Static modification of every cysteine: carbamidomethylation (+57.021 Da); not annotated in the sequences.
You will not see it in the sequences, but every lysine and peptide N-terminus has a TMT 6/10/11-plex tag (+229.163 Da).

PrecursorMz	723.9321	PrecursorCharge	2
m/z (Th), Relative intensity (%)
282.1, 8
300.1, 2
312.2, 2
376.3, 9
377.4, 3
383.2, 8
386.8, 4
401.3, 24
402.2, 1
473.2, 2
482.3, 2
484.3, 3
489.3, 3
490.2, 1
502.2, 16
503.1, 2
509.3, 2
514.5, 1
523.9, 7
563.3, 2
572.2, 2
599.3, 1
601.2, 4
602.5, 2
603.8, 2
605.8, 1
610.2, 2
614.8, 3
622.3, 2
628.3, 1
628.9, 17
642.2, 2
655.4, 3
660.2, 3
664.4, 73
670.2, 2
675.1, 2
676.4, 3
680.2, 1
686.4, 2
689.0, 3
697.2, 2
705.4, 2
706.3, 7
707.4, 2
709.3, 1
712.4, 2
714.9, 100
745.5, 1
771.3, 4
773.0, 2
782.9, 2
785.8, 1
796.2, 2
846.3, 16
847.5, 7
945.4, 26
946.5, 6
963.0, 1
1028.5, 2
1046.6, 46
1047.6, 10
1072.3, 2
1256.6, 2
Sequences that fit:
- FLWGIVTPLAT (99%)
PTMs: only the fixed ones; Molecular formula: C69[13C]4H112N13[15N]O16; Calculated monoisotopic mass: 1445.8485 Da; Matched intensity: 58%; Organism: Homo sapiens; Order not shown by the fragments: F1-W3, G4-I5, P8-T11
Fragment annotation: y4-H2O at 383.2; y4 at 401.3; y4 M+1 at 402.2; y5-H2O at 484.3; y5 at 502.2; y5 M+1 at 503.1; y6 at 601.2; b3 at 676.4; prec-H2O^2 at 714.9; y8 at 771.3; b5 at 846.3; b5 M+1 at 847.5; b6 at 945.4; b6 M+1 at 946.5; b7 at 1046.6; b7 M+1 at 1047.6

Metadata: The biological source of the sample is Homo sapiens. Sample conditions: material: cells (streptavidin-enriched proximity-labeled proteins); genotype: doxycycline-inducible AT1R-APEX overexpression; extract: biotin-streptavidin enrichment; method: TMT multiplexed labeling, Orbitrap. Peptides were produced with trypsin as the protease. Peptide fragmentation: CID. Fragments were measured at unit resolution, so match them within 0.5 m/z.